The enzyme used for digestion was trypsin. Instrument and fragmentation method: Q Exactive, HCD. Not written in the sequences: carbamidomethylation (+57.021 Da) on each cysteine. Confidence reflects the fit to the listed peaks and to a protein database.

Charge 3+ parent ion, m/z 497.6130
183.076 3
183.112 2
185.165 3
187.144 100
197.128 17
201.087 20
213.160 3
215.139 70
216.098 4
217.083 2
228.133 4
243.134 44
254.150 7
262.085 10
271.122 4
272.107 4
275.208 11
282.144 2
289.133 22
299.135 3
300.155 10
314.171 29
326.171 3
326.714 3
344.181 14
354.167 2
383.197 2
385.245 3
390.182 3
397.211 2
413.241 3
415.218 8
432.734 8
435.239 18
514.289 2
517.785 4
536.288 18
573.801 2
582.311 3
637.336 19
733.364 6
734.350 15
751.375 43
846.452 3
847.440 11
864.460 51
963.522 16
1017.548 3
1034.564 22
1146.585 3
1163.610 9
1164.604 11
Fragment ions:
183.076: internal-EA-18
185.165: internal-VL-28
187.144: a2
197.128: b2-18
201.087: internal-EA
213.160: internal-VL
215.139: b2
216.098: internal-NT
228.133: internal-LN
243.134: internal-LE
262.085: internal-TC
275.208: y2
282.144: internal-EAV-18
289.133: internal-CK
300.155: internal-EAV
314.171: internal-LEA
326.171: internal-TLE-18
344.181: internal-TLE
390.182: internal-TCK
413.241: internal-LEAV
415.218: internal-TLEA
432.734: y7^2
435.239: y3
517.785: y9^2
536.288: y4
573.801: y10-17^2
582.311: y10^2
637.336: y5
733.364: y6-18
734.350: y6-17
751.375: y6
846.452: y7-18
847.440: y7-17
864.460: y7
963.522: y8
1017.548: y9-17
1034.564: y9
1146.585: y10-17
1163.610: y10
1164.604: y10+i
Candidate: ITLEAVLNTTCKK (confidence 0.99)
Modifications: only the fixed ones | Intensity explained: 95% | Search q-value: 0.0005 | Species: Homo sapiens | Measured neutral mass: 1489.817 Da